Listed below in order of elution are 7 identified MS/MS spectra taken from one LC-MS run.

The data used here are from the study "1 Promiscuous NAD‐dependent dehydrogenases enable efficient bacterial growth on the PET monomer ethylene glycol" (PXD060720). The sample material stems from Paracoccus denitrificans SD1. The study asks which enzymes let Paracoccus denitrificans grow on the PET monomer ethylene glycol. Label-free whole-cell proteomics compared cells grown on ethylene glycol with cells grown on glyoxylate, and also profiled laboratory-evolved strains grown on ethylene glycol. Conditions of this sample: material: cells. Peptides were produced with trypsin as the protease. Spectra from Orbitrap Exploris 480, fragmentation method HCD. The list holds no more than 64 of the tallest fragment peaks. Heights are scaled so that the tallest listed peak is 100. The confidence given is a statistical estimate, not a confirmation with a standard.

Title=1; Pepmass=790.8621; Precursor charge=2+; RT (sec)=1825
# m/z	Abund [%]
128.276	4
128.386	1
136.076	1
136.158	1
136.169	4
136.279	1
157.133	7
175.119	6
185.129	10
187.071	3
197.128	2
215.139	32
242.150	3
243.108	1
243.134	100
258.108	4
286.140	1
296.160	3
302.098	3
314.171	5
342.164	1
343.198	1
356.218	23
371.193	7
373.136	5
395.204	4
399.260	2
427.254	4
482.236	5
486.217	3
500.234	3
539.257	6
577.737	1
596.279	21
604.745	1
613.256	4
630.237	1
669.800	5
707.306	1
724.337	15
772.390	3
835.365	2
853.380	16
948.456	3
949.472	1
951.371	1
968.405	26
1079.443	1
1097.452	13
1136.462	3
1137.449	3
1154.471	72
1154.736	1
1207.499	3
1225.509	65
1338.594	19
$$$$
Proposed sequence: LEIAGEDEQGGSGYR (near certain, 99%)
PTMs: none; Intensity explained: 94%; Protein match: Glycosyl transferase, group 1 (Pden_2192, A1B440); Species: Paracoccus denitrificans; Observed mass: 1579.710 Da; Order not fixed by the main ion series: L1-E2, G13-Y14
Fragment ions: {"b2": 243.134, "y11": 1154.471, "y12": 1225.509, "a2": 215.139, "y9": 968.405, "b3": 356.218, "y6": 596.279, "y13": 1338.594, "y8": 853.380, "y7": 724.337, "y10": 1097.452, "int IA": 185.129, "int EIAG": 371.193, "int IA-CO": 157.133, "y5": 539.257, "y1": 175.119, "int EIA": 314.171, "y4": 482.236, "int DEQ": 373.136, "y13++": 669.800, "y3": 395.204, "b4": 427.254, "y12++": 613.256, "int EQ": 258.108, "y11-H2O": 1136.462, "y11-NH3": 1137.449, "int EIA-H2O": 296.160, "int IAG": 242.150, "int GED": 302.098, "y12-H2O": 1207.499, "int GE": 187.071, "a4": 399.260, "y8-H2O": 835.365, "int QGG": 243.108, "y11++": 577.737, "y12-NH3++": 604.745, "y7-NH3": 707.306, "y10-H2O": 1079.443, "immonium Y": 136.076}

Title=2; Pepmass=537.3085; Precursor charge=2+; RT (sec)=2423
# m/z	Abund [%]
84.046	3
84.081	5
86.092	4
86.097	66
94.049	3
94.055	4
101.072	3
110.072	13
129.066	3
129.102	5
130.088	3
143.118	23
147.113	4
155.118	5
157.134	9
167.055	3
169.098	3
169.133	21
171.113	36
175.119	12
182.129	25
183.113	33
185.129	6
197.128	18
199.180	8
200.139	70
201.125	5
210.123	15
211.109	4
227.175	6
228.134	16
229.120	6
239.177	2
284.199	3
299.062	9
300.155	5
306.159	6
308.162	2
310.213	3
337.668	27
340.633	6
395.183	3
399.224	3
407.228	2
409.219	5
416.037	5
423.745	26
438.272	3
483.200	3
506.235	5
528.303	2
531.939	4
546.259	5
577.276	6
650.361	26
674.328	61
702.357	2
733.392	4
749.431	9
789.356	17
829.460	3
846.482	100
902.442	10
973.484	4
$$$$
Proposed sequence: QVPVIQAYR (near certain, 99%)
PTMs: none; Intensity explained: 50%; Protein match: Glutathione S-transferase, C-terminal domain (Pden_1834, A1B337); Species: Paracoccus denitrificans; Observed mass: 1072.602 Da; Order not fixed by the main ion series: Q1-V2, I5-Q6, A7-Y8
Fragment ions: {"y7": 846.482, "a2": 200.139, "immonium L/I": 86.097, "y5": 650.361, "y7++": 423.745, "int VP-CO": 169.133, "int VP": 197.128, "b2": 228.134, "b2-H2O": 210.123, "y1": 175.119, "y6": 749.431, "y3": 409.219, "b2-NH3": 211.109, "y7-NH3": 829.460, "int PVI": 310.213, "a1": 101.072, "int PVIQ": 438.272, "p-H2O++": 528.303, "b3-NH3": 308.162, "b4-NH3": 407.228}
Probable co-eluting peptide: VAIDPAAEMR/2 at m/z 536.77, with b2 171.113, b3 284.199, y2 306.159, b4 399.224, y4 506.235, y5 577.276, y6 674.328, y7 789.356, y8 902.442

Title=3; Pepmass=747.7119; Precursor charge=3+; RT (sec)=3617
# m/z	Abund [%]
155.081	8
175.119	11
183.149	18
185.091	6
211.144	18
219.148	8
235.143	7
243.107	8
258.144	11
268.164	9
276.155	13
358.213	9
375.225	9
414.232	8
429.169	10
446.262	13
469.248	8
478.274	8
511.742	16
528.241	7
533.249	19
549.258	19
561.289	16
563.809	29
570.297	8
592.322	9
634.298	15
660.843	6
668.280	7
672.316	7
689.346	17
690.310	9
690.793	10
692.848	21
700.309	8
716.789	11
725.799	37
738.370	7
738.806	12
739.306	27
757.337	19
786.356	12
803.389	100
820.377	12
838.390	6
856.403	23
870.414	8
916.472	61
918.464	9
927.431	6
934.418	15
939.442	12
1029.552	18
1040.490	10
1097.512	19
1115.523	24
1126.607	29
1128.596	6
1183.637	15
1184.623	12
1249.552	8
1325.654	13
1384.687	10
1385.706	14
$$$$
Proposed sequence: VGDGLEEGVTTGPLINQDAVEK (near certain, 99%)
PTMs: none; Intensity explained: 59%; Protein match: Succinate semialdehyde dehydrogenase (Pden_2257, A1B4A5); Species: Paracoccus denitrificans; Observed mass: 2240.114 Da; Order not fixed by the main ion series: V1-E7, E21-K22
Fragment ions: {"y7": 803.389, "y8": 916.472, "y10++": 563.809, "y10": 1126.607, "b12": 1115.523, "b9": 856.403, "b8": 757.337, "b12-H2O": 1097.512, "int PL": 211.144, "int PL-CO": 183.149, "y9": 1029.552, "y6": 689.346, "y5": 561.289, "y11": 1183.637, "y4": 446.262, "b14": 1325.654, "y2": 276.155, "y7-NH3": 786.356, "b10-H2O": 939.442, "y2-H2O": 258.144, "b11-H2O": 1040.490, "int NQDA": 429.169, "int GPL": 268.164, "y11++": 592.322, "y3": 375.225, "int NQ": 243.107, "b7": 700.309, "int GP": 155.081, "y6-NH3": 672.316, "b9-H2O": 838.390}

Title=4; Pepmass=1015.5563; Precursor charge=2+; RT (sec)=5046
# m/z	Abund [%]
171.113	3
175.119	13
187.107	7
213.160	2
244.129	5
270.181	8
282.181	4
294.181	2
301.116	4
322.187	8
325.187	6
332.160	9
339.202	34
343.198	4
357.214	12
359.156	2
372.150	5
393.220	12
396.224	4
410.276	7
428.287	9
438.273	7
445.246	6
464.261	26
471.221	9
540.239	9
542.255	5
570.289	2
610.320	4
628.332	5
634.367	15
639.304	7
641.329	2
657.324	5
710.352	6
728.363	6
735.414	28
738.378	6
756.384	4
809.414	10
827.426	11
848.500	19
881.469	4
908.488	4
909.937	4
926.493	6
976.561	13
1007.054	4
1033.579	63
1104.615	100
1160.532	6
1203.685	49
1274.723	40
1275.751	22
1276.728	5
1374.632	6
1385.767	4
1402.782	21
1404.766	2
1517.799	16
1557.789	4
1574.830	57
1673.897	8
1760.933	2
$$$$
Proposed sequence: LGVSVGDQAVAGQITGIAAFR (near certain, 99%)
PTMs: none; Intensity explained: 81%; Protein match: Putative peptidyl-prolyl cis-trans isomerase (Pden_2133, A1B3Y1); Species: Paracoccus denitrificans; Observed mass: 2029.098 Da; Order not fixed by the main ion series: L1-G2, G16-I17
Fragment ions: {"y11": 1104.615, "y10": 1033.579, "y16": 1574.830, "y12": 1203.685, "y13": 1274.723, "b4-H2O": 339.202, "y7": 735.414, "y4": 464.261, "y14": 1402.782, "y8": 848.500, "y15": 1517.799, "y6": 634.367, "y9": 976.561, "y1": 175.119, "b4": 357.214, "y3": 393.220, "b9": 827.426, "b9-H2O": 809.414, "b3": 270.181, "y17": 1673.897, "y2": 322.187, "int VS": 187.107, "b5-H2O": 438.273, "b8-H2O": 738.378, "int QIT-H2O": 325.187, "b10": 926.493, "b7": 628.332, "int GDQA": 372.150, "int GVS": 244.129, "b7-H2O": 610.320, "b8": 756.384, "int GDQ": 301.116, "int QIT": 343.198, "b10-H2O": 908.488, "y16-NH3": 1557.789, "b2": 171.113, "y18": 1760.933, "int SVGD": 359.156}

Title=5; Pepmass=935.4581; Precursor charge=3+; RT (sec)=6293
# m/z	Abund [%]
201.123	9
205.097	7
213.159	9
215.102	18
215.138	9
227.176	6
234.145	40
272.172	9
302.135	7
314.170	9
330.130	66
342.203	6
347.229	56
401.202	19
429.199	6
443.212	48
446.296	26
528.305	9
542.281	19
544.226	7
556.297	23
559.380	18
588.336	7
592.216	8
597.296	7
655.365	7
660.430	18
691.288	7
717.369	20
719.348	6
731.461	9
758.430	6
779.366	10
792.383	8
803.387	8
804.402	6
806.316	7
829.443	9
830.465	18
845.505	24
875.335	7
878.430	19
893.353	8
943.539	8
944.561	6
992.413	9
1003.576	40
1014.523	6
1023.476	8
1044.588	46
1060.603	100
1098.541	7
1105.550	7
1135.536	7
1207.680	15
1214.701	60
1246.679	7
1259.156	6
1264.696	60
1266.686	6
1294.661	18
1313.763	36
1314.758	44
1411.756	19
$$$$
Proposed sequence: VDDVDFDSVLSNSFGFGGTNATLVLSK (near certain, 99%)
PTMs: none; Intensity explained: 54%; Protein match: 3-oxoacyl-[acyl-carrier-protein] synthase 1 (Pden_1650, A1B2K3); Species: Paracoccus denitrificans; Observed mass: 2803.352 Da; Order not fixed by the main ion series: V1-D2, L10-S13, G18-T19, S26-K27
Fragment ions: {"y11": 1060.603, "b3": 330.130, "y13": 1264.696, "y3": 347.229, "y10": 1003.576, "y2": 234.145, "y4": 446.296, "y8": 845.505, "y14": 1411.756, "a4": 401.202, "y6": 660.430, "b2": 215.102, "y5": 559.380, "y12": 1207.680, "int LS": 201.123, "y4-NH3++": 215.138, "b9": 992.413, "int VL": 213.159, "y7": 731.461, "b8": 893.353, "b8-H2O": 875.335, "b6": 691.288, "a3": 302.135, "b7": 806.316, "y13-H2O": 1246.679, "int FG": 205.097, "b5": 544.226, "b4": 429.199}
Probable co-eluting peptide: LAEEIVGLTLLEAQELK/2 at m/z 935.03, with b3 314.170, b4 443.212, b5 556.297, y5 588.336, b6 655.365, y7 830.465, y8 943.539, y9 1044.588, y11 1214.701, y12 1313.763

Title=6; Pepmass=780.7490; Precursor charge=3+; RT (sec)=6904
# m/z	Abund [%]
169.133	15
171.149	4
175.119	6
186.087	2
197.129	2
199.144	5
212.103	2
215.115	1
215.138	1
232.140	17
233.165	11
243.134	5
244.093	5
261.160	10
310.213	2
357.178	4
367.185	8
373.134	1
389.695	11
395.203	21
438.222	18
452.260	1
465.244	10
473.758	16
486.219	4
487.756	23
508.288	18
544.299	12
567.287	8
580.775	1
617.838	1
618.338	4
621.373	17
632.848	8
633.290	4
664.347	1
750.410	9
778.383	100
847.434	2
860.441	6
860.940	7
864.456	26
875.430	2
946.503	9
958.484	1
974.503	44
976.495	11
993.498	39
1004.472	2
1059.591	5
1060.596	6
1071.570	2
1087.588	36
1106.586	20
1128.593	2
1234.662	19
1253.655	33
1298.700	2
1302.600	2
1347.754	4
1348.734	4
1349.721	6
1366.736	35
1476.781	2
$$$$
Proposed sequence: (-17.03)-QAIRDPNPVIFLENEILYGR (near certain, 99%)
PTMs: cyclisation to pyroglutamate on the N-terminus; Intensity explained: 88%; Protein match: Pyruvate dehydrogenase E1 component subunit beta (Pden_3891, A1B8W3); Species: Paracoccus denitrificans; Observed mass: 2339.225 Da; Order not fixed by the main ion series: Q1-R4
Fragment ions: {"b7": 778.383, "b9": 974.503, "y8": 993.498, "b10": 1087.588, "y11": 1366.736, "y10": 1253.655, "y7": 864.456, "b9++": 487.756, "y3": 395.203, "y9": 1106.586, "b11": 1234.662, "b8++": 438.222, "y4": 508.288, "y5": 621.373, "y2": 232.140, "int PV-CO": 169.133, "b10++": 544.299, "b7++": 389.695, "int IF-CO": 233.165, "int IF": 261.160, "y6": 750.410, "a9": 946.503, "b5": 567.287, "b15++ isotope": 860.940, "b15++": 860.441, "a10 isotope": 1060.596, "y1": 175.119, "y11-NH3": 1349.721, "a10": 1059.591, "int EN": 244.093, "int LE": 243.134, "int LEN": 357.178, "y11-H2O": 1348.734, "int LENE": 486.219, "b12": 1347.754, "int PVI": 310.213, "int PN": 212.103, "b13": 1476.781, "int PV": 197.129, "b8": 875.430, "y7-NH3": 847.434, "b4": 452.260, "int ENE": 373.134, "y2-NH3": 215.115, "int LE-CO": 215.138, "b11++": 617.838, "b6": 664.347}

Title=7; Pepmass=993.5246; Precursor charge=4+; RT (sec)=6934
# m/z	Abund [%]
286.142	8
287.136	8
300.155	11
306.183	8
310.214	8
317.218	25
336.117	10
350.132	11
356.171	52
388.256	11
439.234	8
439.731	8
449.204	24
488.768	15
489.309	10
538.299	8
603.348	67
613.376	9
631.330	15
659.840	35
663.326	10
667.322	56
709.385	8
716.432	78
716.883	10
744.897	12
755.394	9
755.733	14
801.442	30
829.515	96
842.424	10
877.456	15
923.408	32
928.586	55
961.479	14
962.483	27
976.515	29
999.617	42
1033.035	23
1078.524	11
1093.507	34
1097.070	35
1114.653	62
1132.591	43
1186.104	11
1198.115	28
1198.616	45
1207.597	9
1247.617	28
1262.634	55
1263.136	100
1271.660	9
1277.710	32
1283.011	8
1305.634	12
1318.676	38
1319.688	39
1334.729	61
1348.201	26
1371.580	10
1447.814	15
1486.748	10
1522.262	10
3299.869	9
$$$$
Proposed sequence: AHFPDVPLVVDAGIGLPSHAAQAMELGYDAVLLNTAVAK (near certain, 99%)
PTMs: none; Intensity explained: 82%; Protein match: Thiazole synthase (thiG, A1AY12); Species: Paracoccus denitrificans; Observed mass: 3970.069 Da; Order not fixed by the main ion series: A1-F3, P4-V6, P7-L8, D11-A12, I14-G15, P17-A21, V37-K39
Fragment ions: {"b25++ isotope": 1263.136, "y8": 829.515, "y7": 716.432, "y6": 603.348, "y11": 1114.653, "y13": 1334.729, "b6": 667.322, "b25++": 1262.634, "y9": 928.586, "b3": 356.171, "b24++ isotope": 1198.616, "b23++": 1132.591, "y10": 999.617, "b13 isotope": 1319.688, "b13": 1318.676, "b22++": 1097.070, "b13++": 659.840, "y12": 1277.710, "b16++": 801.442, "b9": 976.515, "b24++": 1198.115, "y3": 317.218, "int LGYD": 449.204, "b21++": 1033.035, "y14": 1447.814, "b12++": 631.330, "b8": 877.456, "b9++": 488.768, "b23+++ isotope": 755.733, "b15++": 744.897, "int ELG": 300.155, "y4": 388.256, "int YDA": 350.132, "b30++": 1522.262, "y5": 489.309, "b29++": 1486.748, "int GYD": 336.117, "b23+++": 755.394, "int NTA": 287.136, "b8++": 439.234, "int VDA": 286.142, "int VPL": 310.214, "b10++": 538.299}